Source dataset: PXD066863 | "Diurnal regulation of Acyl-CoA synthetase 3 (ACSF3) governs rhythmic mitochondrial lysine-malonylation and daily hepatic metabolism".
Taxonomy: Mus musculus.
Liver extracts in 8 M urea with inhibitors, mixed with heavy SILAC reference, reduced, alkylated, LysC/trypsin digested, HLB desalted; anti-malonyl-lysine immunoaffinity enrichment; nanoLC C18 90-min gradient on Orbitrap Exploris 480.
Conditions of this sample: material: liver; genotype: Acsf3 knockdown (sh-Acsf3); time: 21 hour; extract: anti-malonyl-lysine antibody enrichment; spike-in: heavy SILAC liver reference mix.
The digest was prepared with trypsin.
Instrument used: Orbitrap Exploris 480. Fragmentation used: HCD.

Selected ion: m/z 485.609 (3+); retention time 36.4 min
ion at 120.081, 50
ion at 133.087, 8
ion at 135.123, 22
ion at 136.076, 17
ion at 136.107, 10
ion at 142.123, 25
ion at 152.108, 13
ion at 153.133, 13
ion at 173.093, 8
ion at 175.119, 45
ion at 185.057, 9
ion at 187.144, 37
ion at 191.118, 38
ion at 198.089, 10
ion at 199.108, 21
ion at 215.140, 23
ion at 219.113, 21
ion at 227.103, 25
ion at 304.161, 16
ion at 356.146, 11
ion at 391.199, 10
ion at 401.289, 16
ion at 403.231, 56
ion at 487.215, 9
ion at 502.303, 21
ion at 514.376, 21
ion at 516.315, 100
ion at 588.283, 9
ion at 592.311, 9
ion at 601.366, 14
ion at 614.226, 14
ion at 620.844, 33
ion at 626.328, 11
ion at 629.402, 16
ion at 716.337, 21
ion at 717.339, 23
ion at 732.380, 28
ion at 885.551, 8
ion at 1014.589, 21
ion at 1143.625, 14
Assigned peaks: 153.13 = y1 +K[+6.0201] | 401.29 = y3 +NK[+6.0201] | 514.38 = y4 +L | 885.55 = y7 +EEI | 1014.59 = y8 +E | 1143.63 = y9 +E | 620.84 = y10 2+ +P | 215.14 = b2 +LT | 135.12 = y1-H2O | 136.11 = y1-NH3 | 187.14 = a2 | 356.15 = internal PEE
Plausible peptides:
#1 LTPEEEEILNK[+6.0201]K[+6.0201], very strong
Modified residues: a heavy SILAC label on K11 and a heavy SILAC label on K12 | Theoretical neutral mass: 1453.8067 Da | Bonds covered: 7 of 11 | Species: Mus musculus | Observed mass: 1453.805 Da